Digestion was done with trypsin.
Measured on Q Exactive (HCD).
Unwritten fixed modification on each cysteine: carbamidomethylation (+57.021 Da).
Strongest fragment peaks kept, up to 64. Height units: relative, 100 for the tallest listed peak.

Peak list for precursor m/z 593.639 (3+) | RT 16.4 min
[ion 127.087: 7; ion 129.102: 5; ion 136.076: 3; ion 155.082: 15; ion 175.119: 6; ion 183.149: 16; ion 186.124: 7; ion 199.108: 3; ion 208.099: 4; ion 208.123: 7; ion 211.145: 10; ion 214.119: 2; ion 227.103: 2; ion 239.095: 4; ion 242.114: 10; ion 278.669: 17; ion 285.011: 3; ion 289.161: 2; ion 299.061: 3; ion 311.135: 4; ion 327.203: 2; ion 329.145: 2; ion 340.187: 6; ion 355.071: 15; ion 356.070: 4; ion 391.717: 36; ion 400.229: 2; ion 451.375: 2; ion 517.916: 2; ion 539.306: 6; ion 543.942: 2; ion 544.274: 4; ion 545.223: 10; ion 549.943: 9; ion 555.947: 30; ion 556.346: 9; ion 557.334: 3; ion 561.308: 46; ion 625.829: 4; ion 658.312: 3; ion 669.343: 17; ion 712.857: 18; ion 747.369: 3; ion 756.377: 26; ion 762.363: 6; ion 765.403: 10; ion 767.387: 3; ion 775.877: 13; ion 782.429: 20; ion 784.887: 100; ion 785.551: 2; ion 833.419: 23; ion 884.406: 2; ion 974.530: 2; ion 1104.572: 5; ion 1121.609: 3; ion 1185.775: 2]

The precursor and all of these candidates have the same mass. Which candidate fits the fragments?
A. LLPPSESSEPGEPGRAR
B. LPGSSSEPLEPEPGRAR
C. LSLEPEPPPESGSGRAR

LPGSSSEPLEPEPGRAR (B).

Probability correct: 0.99
Explained peaks:
y15++	784.887
y10++	561.308
y7++	391.717
y16+++	555.947
y14++	756.377
y16++	833.419
y7	782.429
y13++	712.857
y12++	669.343
y5++	278.669
a2	183.149
PG internal	155.082
y15-H2O++	775.877
PGSSSE internal	545.223
y7-NH3	765.403
PGS internal	242.114
b2	211.145
PG-CO internal	127.087
EPL internal	340.187
y1	175.119
y5-NH3	539.306
y10-NH3	1104.572
y11++	625.829
y10	1121.609
EP-CO internal	199.108
b7	658.312
b15++	767.387
y14-H2O++	747.369
PGSS internal	329.145
EP internal	227.103